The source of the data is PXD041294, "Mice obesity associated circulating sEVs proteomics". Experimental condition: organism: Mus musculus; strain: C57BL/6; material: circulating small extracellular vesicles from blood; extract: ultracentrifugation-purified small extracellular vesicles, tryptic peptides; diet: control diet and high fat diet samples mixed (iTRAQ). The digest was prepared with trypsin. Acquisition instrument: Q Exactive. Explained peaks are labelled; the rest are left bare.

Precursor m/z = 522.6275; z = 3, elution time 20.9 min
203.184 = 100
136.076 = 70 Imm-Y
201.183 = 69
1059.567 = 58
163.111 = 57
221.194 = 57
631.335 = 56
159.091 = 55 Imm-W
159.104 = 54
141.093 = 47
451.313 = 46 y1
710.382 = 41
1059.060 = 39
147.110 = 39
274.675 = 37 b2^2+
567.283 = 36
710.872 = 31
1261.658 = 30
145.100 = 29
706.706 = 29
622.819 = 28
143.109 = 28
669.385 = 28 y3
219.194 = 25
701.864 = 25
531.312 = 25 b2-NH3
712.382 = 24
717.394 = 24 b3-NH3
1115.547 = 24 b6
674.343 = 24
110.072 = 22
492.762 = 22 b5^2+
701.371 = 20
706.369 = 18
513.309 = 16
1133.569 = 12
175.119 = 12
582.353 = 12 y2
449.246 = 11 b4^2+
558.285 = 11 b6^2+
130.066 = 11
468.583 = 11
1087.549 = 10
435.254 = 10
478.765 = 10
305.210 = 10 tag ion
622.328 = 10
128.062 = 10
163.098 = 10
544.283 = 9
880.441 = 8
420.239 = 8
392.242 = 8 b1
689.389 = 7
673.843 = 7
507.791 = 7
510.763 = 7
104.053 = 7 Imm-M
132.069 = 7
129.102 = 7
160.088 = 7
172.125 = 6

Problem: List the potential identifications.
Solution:
#1 [iTRAQ8plex]-SRWYSMK[iTRAQ8plex] (prob. 0.95)

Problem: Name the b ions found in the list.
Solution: b1, b2, b4, b5 and b6.

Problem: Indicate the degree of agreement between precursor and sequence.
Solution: The m/z calculates to 522.6288, so the error is -2.5 ppm.

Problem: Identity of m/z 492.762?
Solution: m/z 492.762 = b5^2+; the first 5 residues (SRWYS), charge 2+.